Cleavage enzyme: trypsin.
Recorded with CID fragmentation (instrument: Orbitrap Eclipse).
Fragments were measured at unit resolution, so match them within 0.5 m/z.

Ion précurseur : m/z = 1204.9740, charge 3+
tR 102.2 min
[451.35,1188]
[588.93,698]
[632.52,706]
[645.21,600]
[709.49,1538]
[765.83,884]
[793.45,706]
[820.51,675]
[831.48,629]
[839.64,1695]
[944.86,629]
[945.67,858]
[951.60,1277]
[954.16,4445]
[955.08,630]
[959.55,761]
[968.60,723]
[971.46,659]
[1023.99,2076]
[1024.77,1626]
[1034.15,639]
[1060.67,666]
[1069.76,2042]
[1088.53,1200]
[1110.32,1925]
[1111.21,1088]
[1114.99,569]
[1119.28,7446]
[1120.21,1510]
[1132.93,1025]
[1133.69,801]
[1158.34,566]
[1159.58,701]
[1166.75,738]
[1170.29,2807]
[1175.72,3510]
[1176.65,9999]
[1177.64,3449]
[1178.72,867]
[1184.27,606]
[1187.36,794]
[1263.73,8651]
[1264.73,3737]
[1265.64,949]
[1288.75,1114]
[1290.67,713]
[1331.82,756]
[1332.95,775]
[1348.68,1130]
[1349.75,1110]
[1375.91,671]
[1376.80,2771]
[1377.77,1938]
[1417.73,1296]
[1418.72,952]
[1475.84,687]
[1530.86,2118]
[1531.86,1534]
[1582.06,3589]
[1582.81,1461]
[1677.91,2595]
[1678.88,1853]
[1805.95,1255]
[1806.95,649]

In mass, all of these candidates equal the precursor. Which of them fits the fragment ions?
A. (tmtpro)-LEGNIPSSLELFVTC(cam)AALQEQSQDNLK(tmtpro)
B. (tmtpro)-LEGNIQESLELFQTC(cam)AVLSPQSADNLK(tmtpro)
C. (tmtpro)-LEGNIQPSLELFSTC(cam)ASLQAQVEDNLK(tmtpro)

B: (tmtpro)-LEGNIQESLELFQTC(cam)AVLSPQSADNLK(tmtpro). Counting the matched b and y ions gives 5 for A, 19 for B and 7 for C.

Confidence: firm, 99%
Peak labels: 451.35 is y1, 588.93 is y8++, 632.52 is y9++, 709.49 is b10++, 793.45 is y4, 831.48 is b5, 839.64 is b12++, 951.60 is y6, 954.16 is b14++, 959.55 is b6, 968.60 is y15++, 1034.15 is b15++, 1069.76 is b16++, 1088.53 is b7, 1110.32 is b17-H2O++, 1119.28 is b17++, 1159.58 is y8-NH3, 1166.75 is b18-H2O++, 1175.72 is b18++ or b8, 1176.65 is y8, 1177.64 is y8 13C, 1263.73 is y9, 1264.73 is y9 13C, 1288.75 is b9, 1331.82 is b21++, 1376.80 is y10, 1377.77 is y10 13C, 1417.73 is b10, 1418.72 is b10 13C, 1475.84 is y11, 1530.86 is b11, 1531.86 is b11 13C, 1582.06 is b26++, 1677.91 is b12, 1678.88 is b12 13C, 1805.95 is b13, 1806.95 is b13 13C